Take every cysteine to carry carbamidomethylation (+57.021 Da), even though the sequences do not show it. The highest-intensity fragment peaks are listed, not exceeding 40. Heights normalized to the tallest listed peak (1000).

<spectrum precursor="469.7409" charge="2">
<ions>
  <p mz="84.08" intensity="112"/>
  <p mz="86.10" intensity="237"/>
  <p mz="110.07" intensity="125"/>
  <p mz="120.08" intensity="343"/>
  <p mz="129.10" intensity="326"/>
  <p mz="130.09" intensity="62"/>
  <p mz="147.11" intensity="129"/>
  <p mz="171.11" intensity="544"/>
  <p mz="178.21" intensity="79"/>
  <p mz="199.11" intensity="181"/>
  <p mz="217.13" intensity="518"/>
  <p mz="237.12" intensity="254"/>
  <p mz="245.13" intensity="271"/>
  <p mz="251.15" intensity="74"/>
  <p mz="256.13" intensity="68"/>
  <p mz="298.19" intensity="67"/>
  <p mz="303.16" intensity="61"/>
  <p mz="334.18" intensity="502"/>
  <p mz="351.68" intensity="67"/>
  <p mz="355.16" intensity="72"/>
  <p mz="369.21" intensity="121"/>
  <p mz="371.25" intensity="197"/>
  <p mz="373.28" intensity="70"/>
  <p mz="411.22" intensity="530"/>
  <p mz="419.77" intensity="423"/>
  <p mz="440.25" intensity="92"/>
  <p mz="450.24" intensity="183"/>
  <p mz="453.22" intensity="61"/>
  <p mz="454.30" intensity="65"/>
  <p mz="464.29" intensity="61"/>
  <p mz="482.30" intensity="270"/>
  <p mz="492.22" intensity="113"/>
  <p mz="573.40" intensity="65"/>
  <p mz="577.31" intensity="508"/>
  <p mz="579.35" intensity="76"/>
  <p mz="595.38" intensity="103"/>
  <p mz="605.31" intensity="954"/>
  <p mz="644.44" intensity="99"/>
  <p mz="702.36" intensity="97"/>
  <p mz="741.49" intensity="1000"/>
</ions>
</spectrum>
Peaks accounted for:
| m/z | ion |
|---|---|
| 84.08 | imm K-NH3 |
| 110.07 | imm H |
| 129.10 | y1-H2O |
| 130.09 | y1-NH3 |
| 147.11 | y1 |
| 171.11 | b1 |
| 303.16 | y5^2 |
| 334.18 | b2 |
| 450.24 | y4-H2O |
| 453.22 | b3-H2O |
| 605.31 | y5 |
Leading candidate: [+42.0106]-KYHSAYK
Posterior probability: 95%
Other contenders: n/a
Mods: acetylation on the N-terminus | Theoretical neutral mass: 937.4658 Da | Mass error: +1.6 ppm | Cleavages seen: 3 of 6 | Precursor neutral mass: 937.467 Da

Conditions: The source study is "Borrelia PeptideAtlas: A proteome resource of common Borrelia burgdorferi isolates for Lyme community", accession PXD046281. The biological source of the sample is Borreliella burgdorferi. Sample conditions: run type: fraction series; strain: B31-5A4; extract: total proteome, high pH reversed-phase fractionation; fraction: fraction 13.